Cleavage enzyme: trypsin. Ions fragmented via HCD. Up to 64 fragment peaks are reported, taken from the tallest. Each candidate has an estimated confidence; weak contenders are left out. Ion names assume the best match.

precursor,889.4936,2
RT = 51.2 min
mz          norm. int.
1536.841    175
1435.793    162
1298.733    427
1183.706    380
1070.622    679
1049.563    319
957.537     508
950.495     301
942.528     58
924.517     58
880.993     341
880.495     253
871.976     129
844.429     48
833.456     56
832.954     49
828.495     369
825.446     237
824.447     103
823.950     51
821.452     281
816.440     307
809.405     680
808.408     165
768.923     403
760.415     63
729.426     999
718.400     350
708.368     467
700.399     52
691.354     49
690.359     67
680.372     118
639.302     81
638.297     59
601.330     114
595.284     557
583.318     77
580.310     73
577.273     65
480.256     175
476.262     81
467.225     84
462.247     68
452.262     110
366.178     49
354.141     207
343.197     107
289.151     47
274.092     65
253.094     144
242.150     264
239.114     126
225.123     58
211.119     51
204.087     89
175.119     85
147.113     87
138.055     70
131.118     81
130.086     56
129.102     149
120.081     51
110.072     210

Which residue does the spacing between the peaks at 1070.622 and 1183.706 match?
The gap equals 113.084 and corresponds to leucine or isoleucine (L/I), which has a residue mass of 113.084.

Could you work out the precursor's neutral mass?
1776.973 Da [(m/z − 1.00728) × 2].

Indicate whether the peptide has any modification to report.
No modification to report.

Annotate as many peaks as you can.
mz,ion
147.113,y(1)
729.426,y(6)
828.495,y(7)
957.537,y(8)
1070.622,y(9)
1183.706,y(10)
1298.733,y(11)
1435.793,y(12)
718.400,y(12)++
1536.841,y(13)
768.923,y(13)++
832.954,y(14)++
242.150,b(2)
343.197,b(3)
480.256,b(4)
595.284,b(5)
708.368,b(6)
821.452,b(7)
950.495,b(8)
1049.563,b(9)
816.440,b(14)++
129.102,y(1)-H2O
130.086,y(1)-NH3
760.415,y(13)-NH3++
823.950,y(14)-H2O++
824.447,y(14)-NH3++
225.123,b(2)-NH3
462.247,b(4)-H2O
577.273,b(5)-H2O
690.359,b(6)-H2O
452.262,a(4)
680.372,a(6)
880.495,p-H2O++
211.119,internal-TH-CO
239.114,internal-TH
253.094,internal-HD
354.141,internal-THD
366.178,internal-HDI
467.225,internal-THDI
583.318,internal-PTRLD
110.072,imm. H
833.456,y(14)++ isotope
880.993,p-H2O++ isotope

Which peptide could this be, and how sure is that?
LQTHDIIEVPTRLDK (99%)

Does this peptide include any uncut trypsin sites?
Number missed: 1, directly after R12.

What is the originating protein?
WASH complex subunit 5 (WASHC5, Q12768), residues 644 to 658.

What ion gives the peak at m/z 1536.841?
The signal at m/z 1536.841 corresponds to y(13), namely the last 13 residues (THDIIEVPTRLDK), charge 1+.

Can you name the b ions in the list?
b2, b3, b4, b5, b6, b7, b8, b9 and b14.